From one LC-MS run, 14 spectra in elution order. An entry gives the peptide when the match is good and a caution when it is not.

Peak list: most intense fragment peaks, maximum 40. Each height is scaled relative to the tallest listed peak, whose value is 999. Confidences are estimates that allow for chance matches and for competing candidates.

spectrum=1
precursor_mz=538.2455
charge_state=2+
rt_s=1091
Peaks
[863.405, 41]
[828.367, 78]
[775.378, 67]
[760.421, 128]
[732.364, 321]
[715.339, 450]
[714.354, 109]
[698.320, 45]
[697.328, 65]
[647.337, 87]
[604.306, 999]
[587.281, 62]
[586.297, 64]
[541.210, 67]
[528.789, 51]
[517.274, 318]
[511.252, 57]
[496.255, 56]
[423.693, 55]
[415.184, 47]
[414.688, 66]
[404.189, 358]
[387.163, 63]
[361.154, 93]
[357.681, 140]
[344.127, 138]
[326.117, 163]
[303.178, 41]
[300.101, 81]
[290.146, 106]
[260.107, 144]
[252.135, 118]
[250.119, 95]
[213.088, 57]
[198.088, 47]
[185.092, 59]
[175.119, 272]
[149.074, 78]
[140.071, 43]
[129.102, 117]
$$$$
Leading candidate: ET(-18.01)MQSLNDR
Confidence: uncertain, 55%
Alternatives: E(-18.01)TMQSLNDR - outside chance, 30%
Same sequence; the site is what is uncertain.
Peak identities (best match):
604.31  y5
715.34  y6-NH3
404.19  y3
732.36  y6
517.27  y4
175.12  y1
326.12  b3-H2O
260.11  int(MQ)
357.68  y6-H2O(2+)
344.13  b3
714.35  y6-H2O
290.15  y2
541.21  b5-H2O
586.30  y5-H2O
387.16  y3-NH3
587.28  y5-NH3
185.09  a2
213.09  b2
423.69  y7-NH3(2+)
863.41  y7

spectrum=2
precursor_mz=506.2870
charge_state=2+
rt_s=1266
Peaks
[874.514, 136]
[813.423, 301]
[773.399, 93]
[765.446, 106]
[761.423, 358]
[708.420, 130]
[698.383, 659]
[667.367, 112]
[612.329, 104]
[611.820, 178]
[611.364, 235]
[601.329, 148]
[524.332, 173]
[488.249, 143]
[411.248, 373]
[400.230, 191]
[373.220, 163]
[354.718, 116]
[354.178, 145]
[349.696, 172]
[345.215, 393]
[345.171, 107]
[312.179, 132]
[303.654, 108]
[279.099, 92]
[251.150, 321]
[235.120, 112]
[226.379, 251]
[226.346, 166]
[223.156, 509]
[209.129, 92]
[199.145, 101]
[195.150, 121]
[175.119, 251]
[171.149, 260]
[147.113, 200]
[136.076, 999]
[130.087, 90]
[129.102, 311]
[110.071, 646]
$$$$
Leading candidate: HIATLMPTK
Confidence: secure, 98%
Alternatives: -
Mods: none; Calculated monoisotopic mass: 1010.5583 Da; Mass error: +1.1 ppm; From protein: Tuberin (TSC2, P49815); Specificity: one end was not made by the enzyme
Peak identities:
110.07  imm(H)
223.16  a2
345.22  y3
761.42  y7
251.15  b2
129.10  y1-H2O
147.11  y1
874.51  y8
667.37  b6
130.09  y1-NH3

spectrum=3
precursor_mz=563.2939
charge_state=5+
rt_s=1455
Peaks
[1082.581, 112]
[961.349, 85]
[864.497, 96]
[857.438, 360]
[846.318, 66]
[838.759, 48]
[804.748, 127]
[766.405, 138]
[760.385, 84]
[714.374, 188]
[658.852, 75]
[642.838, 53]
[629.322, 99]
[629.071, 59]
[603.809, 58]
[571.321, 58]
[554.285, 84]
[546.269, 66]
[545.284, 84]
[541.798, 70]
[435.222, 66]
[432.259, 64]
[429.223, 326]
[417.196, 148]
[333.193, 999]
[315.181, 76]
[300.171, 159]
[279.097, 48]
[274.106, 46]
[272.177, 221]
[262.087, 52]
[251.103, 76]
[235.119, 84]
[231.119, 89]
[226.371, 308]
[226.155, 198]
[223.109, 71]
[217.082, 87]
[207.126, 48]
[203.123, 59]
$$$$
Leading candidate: LWTN(+0.98)GVGGHHSHVLPHPKPPVESSGGK
Confidence: uncertain, 55%
Alternatives: LWTNGVGGHHSHVLPHPKPPVESSGGK as its M+1 isotope - outside chance, 35%
Deamidation and a 13C precursor both add about 1 Da.
From protein: Insulin receptor substrate 1 (IRS1, P35568)
Peak identities (best match):
857.44  y9
429.22  y9(2+)
272.18  a2
714.37  y21(3+)
300.17  b2
766.41  y23(3+)
804.75  y24(3+)
1082.58  y11
760.39  y8
658.85  y13(2+)
541.80  y11(2+)
435.22  y5
274.11  int(TN(+0.98)G)

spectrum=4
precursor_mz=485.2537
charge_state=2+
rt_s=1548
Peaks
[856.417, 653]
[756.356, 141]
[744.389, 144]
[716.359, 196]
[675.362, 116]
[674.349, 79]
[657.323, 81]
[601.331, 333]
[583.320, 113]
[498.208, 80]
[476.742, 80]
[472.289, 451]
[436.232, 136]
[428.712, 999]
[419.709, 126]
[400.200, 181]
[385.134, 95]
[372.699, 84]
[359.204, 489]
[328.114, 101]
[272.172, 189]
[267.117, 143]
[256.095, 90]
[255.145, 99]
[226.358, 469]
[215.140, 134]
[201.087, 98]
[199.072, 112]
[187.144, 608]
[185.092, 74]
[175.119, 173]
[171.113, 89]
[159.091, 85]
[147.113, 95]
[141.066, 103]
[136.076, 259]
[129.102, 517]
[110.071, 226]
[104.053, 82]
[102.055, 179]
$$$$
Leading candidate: LGT(-18.01)DEISPR
Confidence: probable, 90%
Alternatives: -
Mods: dehydration on T3; Calculated monoisotopic mass: 968.4927 Da; Mass error: +0.1 ppm; From protein: Unconventional myosin-Ic (MYO1C, O00159)
Peak identities:
428.71  y8(2+)
856.42  y8
359.20  y3
472.29  y4
601.33  y5
716.36  y6
272.17  y2
400.20  y7(2+)
102.06  imm(E)
175.12  y1
419.71  y8-H2O(2+)
583.32  y5-H2O
199.07  int(T(-18.01)D)
141.07  int(GT(-18.01))
328.11  int(T(-18.01)DE)
255.15  y2-NH3
385.13  int(GT(-18.01)DE)
256.10  int(GT(-18.01)D)
171.11  b2
476.74  prec-NH3(2+)
185.09  int(SP)

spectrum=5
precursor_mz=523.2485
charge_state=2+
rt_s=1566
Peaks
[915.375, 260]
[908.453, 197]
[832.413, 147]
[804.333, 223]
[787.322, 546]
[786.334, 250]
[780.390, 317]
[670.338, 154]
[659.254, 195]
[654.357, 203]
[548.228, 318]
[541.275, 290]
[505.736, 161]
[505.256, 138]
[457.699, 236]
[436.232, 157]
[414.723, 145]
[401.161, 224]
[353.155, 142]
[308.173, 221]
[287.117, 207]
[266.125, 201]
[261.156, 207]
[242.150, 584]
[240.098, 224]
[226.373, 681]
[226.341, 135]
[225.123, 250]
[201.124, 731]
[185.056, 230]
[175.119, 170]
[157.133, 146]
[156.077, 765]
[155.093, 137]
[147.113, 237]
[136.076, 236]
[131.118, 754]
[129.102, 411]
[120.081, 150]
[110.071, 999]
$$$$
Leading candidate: LQQQFNMH
Confidence: secure, 99%
Alternatives: -
Mods: none; Calculated monoisotopic mass: 1044.4811 Da; Mass error: +1.3 ppm; Specificity: one end was not made by the enzyme
Peak identities:
110.07  imm(H)
156.08  y1
242.15  b2
787.32  y6-NH3
548.23  y4
915.38  y7-NH3
225.12  b2-NH3
401.16  y3
287.12  y2
659.25  y5-NH3
120.08  imm(F)

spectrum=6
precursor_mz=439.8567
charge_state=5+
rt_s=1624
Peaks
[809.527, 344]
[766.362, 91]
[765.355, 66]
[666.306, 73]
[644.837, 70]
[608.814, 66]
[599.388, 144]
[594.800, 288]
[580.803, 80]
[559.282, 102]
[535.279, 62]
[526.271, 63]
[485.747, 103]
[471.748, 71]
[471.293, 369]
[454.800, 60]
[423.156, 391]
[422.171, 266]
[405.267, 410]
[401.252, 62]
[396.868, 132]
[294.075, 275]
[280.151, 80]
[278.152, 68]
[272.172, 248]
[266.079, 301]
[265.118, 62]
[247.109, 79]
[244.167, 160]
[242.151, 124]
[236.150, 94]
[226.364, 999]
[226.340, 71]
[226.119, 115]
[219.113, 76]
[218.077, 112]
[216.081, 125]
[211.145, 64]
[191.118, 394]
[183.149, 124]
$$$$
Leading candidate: AFNKPHLAN(+0.98)GHVVPIKPQVK
Confidence: favoured, 70%
Alternatives: AFN(+0.98)KPHLANGHVVPIKPQVK - outside chance, 15%
Same sequence; the site is what is uncertain.
From protein: Mitotic interactor and substrate of PLK1 (MISP, Q8IVT2)
Peak identities (best match):
405.27  y7(2+)
191.12  a2
471.29  y4
809.53  y7
594.80  b11(2+)
599.39  y5
396.87  b11(3+)
236.15  y4(2+)
219.11  b2
526.27  b10(2+)
401.25  y11(3+)
454.80  y8(2+)

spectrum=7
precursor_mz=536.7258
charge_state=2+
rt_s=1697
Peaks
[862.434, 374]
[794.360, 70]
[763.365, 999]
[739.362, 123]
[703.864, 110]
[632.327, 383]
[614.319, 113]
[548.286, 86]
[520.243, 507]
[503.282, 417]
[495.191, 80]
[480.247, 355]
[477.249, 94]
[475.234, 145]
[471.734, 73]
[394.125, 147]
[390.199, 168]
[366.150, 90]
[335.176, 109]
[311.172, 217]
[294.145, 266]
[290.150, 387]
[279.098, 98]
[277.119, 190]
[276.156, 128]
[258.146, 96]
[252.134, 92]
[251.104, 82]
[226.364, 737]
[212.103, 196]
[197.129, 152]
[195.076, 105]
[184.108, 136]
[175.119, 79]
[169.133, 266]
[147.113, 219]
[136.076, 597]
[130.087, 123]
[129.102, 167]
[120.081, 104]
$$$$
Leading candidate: YDDMAAAM(+57.02)K
Confidence: favoured, 75%
Alternatives: -
Peak identities:
136.08  imm(Y)
147.11  y1
129.10  y1-H2O
394.13  b3
130.09  y1-NH3
335.18  y2
279.10  b2
477.25  y4
548.29  y5
251.10  a2
794.36  y7

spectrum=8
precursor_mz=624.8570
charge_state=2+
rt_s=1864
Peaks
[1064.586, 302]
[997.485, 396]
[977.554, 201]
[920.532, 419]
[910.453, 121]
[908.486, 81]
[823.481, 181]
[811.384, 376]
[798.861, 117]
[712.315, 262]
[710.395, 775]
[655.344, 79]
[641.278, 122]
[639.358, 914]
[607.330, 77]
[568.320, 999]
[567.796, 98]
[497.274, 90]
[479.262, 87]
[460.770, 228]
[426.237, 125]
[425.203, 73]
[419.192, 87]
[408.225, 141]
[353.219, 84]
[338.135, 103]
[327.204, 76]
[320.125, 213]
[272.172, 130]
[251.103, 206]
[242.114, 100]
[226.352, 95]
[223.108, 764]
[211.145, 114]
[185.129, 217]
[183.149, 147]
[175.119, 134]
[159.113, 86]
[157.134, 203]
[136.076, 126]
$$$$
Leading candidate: LASGPLAAPAQPR
Confidence: secure, 99%
Alternatives: -
Mods: none; Calculated monoisotopic mass: 1247.6986 Da; Mass error: +0.7 ppm; From protein: Rho guanine nucleotide exchange factor 17 (ARHGEF17, Q96PE2)
Peak identities:
568.32  y5
639.36  y6
710.40  y7
920.53  y9
1064.59  y11
460.77  y9(2+)
185.13  b2
157.13  a2
823.48  y8
183.15  int(PL-CO)
408.23  b5-H2O
175.12  y1
272.17  y2
426.24  b5
211.15  int(PL)
242.11  int(SGP)
353.22  int(PLAA)

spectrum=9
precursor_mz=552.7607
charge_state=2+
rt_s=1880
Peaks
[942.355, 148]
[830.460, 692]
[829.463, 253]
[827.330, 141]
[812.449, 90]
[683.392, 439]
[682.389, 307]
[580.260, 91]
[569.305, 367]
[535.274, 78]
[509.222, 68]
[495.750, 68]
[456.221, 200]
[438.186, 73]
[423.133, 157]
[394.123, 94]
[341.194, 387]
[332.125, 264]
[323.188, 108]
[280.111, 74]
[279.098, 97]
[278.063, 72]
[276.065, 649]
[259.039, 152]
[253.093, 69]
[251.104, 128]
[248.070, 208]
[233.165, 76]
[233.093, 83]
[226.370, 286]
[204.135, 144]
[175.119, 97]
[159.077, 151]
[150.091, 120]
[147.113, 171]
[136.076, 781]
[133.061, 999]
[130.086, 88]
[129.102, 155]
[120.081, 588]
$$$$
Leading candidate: DC(+57.02)FILDHGK
Confidence: secure, 99%
Alternatives: -
Mods: carbamidomethylation on C2; Calculated monoisotopic mass: 1103.5070 Da; Mass error: -0.1 ppm; Specificity: one end was not made by the enzyme
Peak identities:
276.07  b2
120.08  imm(F)
341.19  y3
569.31  y5
682.39  y6
829.46  y7
248.07  a2
456.22  y4
147.11  y1
423.13  b3
129.10  y1-H2O
204.14  y2
130.09  y1-NH3

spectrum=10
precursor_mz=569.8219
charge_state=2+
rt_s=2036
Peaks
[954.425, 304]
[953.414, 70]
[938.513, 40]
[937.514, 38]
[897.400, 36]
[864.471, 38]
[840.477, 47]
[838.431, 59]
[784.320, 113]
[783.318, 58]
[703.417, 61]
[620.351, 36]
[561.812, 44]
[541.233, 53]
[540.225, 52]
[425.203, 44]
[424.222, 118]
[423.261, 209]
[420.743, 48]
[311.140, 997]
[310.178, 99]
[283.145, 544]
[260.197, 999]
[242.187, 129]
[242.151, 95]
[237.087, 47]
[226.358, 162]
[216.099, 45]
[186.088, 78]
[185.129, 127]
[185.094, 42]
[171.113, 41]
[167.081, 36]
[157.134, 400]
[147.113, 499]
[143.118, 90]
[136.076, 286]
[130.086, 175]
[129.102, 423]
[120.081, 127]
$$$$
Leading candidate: ANLHALIQMK
Confidence: favoured, 75%
Alternatives: -
Peak identities:
147.11  y1
129.10  y1-H2O
130.09  y1-NH3
186.09  b2
703.42  y6
420.74  y7(2+)
840.48  y7
620.35  b6

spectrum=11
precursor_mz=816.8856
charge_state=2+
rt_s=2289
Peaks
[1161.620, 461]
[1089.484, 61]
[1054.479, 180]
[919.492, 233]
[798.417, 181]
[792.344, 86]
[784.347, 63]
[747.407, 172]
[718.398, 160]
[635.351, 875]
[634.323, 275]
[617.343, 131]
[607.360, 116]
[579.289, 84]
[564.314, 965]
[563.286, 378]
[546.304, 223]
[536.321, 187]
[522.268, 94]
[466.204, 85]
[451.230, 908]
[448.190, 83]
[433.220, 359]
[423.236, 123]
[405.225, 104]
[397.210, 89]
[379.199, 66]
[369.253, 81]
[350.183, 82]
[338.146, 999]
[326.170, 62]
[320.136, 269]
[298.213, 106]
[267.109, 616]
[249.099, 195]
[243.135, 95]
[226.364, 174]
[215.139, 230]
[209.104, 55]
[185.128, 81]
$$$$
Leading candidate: EHAQLPSPAAAHC(+57.02)PF
Confidence: favoured, 65%
Alternatives: -
Peak identities:
338.15  b3
267.11  b2
320.14  b3-H2O
249.10  b2-H2O
1054.48  y10
466.20  b4
579.29  b5
448.19  b4-H2O

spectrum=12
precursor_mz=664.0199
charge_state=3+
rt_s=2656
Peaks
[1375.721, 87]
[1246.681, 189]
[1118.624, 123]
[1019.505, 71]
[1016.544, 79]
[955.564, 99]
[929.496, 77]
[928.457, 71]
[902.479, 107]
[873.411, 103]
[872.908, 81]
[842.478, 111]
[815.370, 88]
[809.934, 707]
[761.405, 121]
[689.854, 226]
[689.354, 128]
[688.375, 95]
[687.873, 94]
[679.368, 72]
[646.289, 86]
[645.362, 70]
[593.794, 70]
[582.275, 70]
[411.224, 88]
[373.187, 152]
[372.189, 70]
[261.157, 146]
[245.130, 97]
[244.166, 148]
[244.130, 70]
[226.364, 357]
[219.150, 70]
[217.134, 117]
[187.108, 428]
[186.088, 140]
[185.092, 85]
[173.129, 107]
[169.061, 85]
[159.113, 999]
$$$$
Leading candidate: SVGQPFQGAYLEINKNPK
Confidence: secure, 99%
Alternatives: -
Mods: none; Calculated monoisotopic mass: 1989.0320 Da; Mass error: +3.0 ppm; From protein: Unconventional myosin-Ib (MYO1B, O43795); Specificity: one end was not made by the enzyme
Peak identities:
159.11  a2
809.93  y14(2+)
187.11  b2
1246.68  y11
373.19  int(QPF)
244.17  y2
186.09  int(GQ)
1118.62  y9
761.41  y13(2+)
217.13  int(PF-CO)
842.48  y7
902.48  y16(2+)
955.56  y8
245.13  int(PF)
688.38  y12(2+) 13C
687.87  y12(2+)
679.37  y12-NH3(2+)
372.19  b4
244.13  b3

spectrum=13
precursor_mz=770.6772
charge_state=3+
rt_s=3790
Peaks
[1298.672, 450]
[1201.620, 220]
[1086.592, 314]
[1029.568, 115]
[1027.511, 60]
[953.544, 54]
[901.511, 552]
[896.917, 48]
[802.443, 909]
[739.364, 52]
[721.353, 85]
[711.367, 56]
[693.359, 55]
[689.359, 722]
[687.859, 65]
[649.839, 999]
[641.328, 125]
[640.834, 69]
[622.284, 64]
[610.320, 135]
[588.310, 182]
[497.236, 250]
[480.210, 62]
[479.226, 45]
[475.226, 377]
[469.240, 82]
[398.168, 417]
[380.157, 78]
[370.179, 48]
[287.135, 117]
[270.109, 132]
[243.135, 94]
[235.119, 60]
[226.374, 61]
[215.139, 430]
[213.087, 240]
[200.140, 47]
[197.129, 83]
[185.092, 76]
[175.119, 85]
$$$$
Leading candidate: SGQNMGDMDPHIFAVAEEAYK
Confidence: uncertain, 55%
Alternatives: -
Peak identities:
687.86  y12(2+)
622.28  y5-NH3
1027.51  y9
896.92  y16(2+)

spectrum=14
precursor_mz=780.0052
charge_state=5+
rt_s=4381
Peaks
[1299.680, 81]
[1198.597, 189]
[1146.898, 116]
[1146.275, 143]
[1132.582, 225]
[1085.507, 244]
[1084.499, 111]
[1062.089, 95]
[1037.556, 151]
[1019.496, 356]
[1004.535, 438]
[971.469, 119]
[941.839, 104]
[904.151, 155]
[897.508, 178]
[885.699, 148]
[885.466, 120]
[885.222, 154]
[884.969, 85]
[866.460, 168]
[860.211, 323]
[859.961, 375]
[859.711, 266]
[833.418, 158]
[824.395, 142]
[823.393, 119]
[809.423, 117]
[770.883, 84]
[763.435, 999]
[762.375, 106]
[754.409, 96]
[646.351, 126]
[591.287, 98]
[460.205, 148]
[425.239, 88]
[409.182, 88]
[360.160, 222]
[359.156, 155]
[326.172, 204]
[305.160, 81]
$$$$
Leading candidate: TEQTPDLVGMLLSYSHSELPQRPPKPAIYSSVTPR as its M+1 isotope
Confidence: probable, 90%
Alternatives: -
Mods: none; Calculated monoisotopic mass: 3893.9986 Da; From protein: Rho guanine nucleotide exchange factor 5 (ARHGEF5, Q12774)
Peak identities:
1004.54  y27(3+)
326.17  int(PDL)
897.51  y16(2+)
866.46  y23(3+)
904.15  y24(3+)
359.16  b3
1037.56  y28(3+)
460.21  b4
646.35  y6
809.42  y7
941.84  y25(3+)
1062.09  y19(2+)
425.24  int(PDLV)

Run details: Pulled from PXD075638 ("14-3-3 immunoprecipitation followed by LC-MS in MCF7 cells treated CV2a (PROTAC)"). Sample origin: Homo sapiens. Sample conditions: strain: MCF7; material: cells; extract: pan-14-3-3 immunoprecipitation. The digestion used trypsin. Recorded with HCD fragmentation (instrument: Orbitrap Exploris 480).